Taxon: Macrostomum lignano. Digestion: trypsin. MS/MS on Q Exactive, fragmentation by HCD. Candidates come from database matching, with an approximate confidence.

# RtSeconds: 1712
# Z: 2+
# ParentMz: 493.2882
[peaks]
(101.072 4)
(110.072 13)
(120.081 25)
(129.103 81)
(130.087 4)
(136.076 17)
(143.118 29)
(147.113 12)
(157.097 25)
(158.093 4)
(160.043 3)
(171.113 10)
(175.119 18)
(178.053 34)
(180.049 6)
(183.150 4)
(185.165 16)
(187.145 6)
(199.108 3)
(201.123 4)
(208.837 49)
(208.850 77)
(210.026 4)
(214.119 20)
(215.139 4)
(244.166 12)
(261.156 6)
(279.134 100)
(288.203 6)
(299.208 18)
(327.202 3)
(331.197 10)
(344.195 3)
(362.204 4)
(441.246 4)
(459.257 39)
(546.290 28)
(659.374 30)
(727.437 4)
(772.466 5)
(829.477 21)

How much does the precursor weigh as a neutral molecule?
The expression (m/z − 1.00728) × 2 evaluates to 984.562 Da.

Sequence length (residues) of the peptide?
A total of 10 residues.

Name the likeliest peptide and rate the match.
GVGIISPTNK
Match confidence: confident
Alternative assignments: n/a

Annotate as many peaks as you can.
129.103 a(2)
130.087 y(1)-NH3
147.113 y(1)
157.097 b(2)
214.119 b(3)
261.156 y(2)
299.208 a(4)
327.202 b(4)
344.195 y(3)-H2O
362.204 y(3)
441.246 y(4)-H2O
459.257 y(4)
546.290 y(5)
659.374 y(6)
772.466 y(7)
829.477 y(8)

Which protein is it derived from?
Cation_ATPase_N domain-containing protein (A0A1I8IUH4), residues 517 to 526 (other genes whose proteins hold it: 3).

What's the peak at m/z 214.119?
m/z 214.119 is b(3): the first 3 residues (GVG), charge 1+.